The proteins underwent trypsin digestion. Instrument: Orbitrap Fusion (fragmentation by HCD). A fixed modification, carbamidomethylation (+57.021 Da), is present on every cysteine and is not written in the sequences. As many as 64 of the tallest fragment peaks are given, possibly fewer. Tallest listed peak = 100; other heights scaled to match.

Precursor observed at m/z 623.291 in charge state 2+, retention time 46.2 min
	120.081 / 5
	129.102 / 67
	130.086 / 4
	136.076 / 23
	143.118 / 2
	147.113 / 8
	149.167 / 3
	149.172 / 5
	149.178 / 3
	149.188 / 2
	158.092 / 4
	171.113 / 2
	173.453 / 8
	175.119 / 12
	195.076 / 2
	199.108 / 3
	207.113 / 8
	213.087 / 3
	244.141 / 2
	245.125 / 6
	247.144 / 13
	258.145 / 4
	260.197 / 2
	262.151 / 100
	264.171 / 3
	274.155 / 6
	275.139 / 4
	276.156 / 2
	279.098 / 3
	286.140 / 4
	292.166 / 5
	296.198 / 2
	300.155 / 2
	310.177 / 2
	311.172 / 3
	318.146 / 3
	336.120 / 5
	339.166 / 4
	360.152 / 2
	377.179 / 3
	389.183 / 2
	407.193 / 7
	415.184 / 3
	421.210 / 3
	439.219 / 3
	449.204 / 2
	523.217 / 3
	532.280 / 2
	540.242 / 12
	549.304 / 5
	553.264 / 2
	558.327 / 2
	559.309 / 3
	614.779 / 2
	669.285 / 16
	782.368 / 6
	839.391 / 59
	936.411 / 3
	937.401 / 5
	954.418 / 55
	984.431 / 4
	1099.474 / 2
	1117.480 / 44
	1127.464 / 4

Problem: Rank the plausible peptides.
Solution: KYDGIEYDSR 99%

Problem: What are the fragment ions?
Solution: [(175.119, "y1"), (262.151, "y2"), (377.179, "y3"), (540.242, "y4"), (669.285, "y5"), (782.368, "y6"), (839.391, "y7"), (954.418, "y8"), (1117.480, "y9"), (292.166, "b2"), (407.193, "b3"), (984.431, "b8"), (158.092, "y1-NH3"), (244.141, "y2-H2O"), (245.125, "y2-NH3"), (360.152, "y3-NH3"), (523.217, "y4-NH3"), (936.411, "y8-H2O"), (1099.474, "y9-H2O"), (274.155, "b2-H2O"), (275.139, "b2-NH3"), (389.183, "b3-H2O"), (264.171, "a2"), (614.779, "precursor-NH3++"), (143.118, "internal GI-CO"), (171.113, "internal GI"), (279.098, "internal YD"), (286.140, "internal DGI"), (300.155, "internal GIE"), (336.120, "internal YDG"), (415.184, "internal DGIE"), (449.204, "internal YDGI"), (136.076, "immonium Y")]

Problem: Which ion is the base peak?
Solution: Peak m/z 262.151 -> y2: the last 2 residues (SR), charge 1+.